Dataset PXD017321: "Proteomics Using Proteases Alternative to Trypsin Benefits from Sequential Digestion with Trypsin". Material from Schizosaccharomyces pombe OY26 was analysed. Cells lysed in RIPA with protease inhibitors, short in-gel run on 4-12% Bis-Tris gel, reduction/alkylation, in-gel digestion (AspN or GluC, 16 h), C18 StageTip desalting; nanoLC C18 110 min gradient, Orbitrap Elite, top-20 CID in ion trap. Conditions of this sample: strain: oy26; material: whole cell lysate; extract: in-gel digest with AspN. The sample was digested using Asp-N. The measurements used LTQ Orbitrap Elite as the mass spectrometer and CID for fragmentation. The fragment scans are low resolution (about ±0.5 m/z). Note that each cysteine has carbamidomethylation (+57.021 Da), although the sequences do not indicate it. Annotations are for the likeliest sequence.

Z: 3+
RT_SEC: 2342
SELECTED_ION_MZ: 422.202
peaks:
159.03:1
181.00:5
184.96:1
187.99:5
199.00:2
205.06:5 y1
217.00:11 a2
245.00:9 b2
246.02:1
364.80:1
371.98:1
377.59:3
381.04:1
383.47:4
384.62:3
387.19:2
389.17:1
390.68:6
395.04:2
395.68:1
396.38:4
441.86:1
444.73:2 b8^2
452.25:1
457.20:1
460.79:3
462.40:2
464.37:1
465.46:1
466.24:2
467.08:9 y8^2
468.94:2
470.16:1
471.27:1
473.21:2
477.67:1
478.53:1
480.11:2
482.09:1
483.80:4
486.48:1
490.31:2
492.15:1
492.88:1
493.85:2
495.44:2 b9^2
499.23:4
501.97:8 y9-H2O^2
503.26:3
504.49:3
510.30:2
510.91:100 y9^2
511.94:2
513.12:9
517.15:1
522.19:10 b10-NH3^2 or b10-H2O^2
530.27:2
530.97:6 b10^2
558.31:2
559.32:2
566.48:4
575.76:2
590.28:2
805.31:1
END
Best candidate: DESKTNGRTAW, 99%
Modifications: none
Elemental formula: C52H81N17O20
Calculated mass: 1263.5844 Da
Matched intensity: 57%
Bonds covered: 5 of 10
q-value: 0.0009
Residues the ladder does not order: D1-E2, K4-R8